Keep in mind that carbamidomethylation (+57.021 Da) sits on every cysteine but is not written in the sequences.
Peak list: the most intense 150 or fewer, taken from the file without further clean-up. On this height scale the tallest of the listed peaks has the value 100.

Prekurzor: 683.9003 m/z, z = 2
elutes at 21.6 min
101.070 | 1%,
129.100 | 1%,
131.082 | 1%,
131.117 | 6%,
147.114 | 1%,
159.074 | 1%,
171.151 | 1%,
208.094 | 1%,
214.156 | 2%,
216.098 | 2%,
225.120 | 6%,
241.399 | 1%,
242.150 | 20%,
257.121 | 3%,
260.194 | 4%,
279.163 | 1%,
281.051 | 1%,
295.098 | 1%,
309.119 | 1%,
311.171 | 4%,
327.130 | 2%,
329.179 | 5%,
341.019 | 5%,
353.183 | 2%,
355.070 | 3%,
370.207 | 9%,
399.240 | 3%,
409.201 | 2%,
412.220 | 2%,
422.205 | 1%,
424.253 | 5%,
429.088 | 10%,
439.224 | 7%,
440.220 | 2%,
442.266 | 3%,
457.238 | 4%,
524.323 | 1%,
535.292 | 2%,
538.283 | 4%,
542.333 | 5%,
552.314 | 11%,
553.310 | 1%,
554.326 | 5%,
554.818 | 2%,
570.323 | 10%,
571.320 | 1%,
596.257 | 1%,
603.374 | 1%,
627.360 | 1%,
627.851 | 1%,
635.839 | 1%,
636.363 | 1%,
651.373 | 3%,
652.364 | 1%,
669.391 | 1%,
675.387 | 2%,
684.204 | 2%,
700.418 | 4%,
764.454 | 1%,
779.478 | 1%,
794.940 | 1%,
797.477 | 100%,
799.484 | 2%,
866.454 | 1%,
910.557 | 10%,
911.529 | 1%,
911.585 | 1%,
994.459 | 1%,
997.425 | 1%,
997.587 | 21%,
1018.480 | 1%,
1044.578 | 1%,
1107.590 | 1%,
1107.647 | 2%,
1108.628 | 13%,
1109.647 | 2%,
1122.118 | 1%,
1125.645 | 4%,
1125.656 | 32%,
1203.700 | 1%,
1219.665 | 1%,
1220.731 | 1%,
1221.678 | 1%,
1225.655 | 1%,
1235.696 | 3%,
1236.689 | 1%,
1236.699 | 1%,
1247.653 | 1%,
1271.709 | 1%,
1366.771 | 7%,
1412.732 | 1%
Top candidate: LQQSLPPTLEIK (prob. 99%)
Molecular formula: C62H107N15O19
Explained intensity: 75%
Bond coverage: 9 of 11
Neutral mass: 1365.786 Da
Stretches of unproven order: T8-E10
What each peak is: 797.477 [y7], 1125.656 [y10], 997.587 [y9], 242.150 [b2], 1108.628 [y10-17], 552.314 [b5-18], 570.323 [b5], 910.557 [y8], 370.207 [b3], 439.224 [b4-18], 225.120 [b2-17], 554.326 [y10-18(2+)], 329.179 [internal QSL], 700.418 [y6], 260.194 [y2], 311.171 [internal QSL-18], 538.283 [internal PPTLE], 457.238 [b4], 1235.696 [y11-18], 399.240 [y7(2+)], 651.373 [internal PPTLEI], 353.183 [b3-17], 1107.647 [y10-18], 214.156 [a2], 216.098 [internal QS], 675.387 [prec-17(2+)], 440.220 [b4-17], 554.818 [y10-17(2+)], 627.360 [y11(2+)], 101.070 [immonium Q], 147.114 [y1], 603.374 [y5], 1236.689 [y11-18 isotope], 1236.699 [y11-18 isotope], 129.100 [y1-18], 779.478 [y7-18], 1107.590 [b10]

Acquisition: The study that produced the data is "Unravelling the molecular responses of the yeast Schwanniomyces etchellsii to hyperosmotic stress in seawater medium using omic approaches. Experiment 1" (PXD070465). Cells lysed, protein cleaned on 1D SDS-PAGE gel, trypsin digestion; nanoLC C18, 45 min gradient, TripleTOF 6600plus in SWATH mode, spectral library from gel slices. The protein sample was treated with trypsin for digestion. The instrument used was TripleTOF 6600+.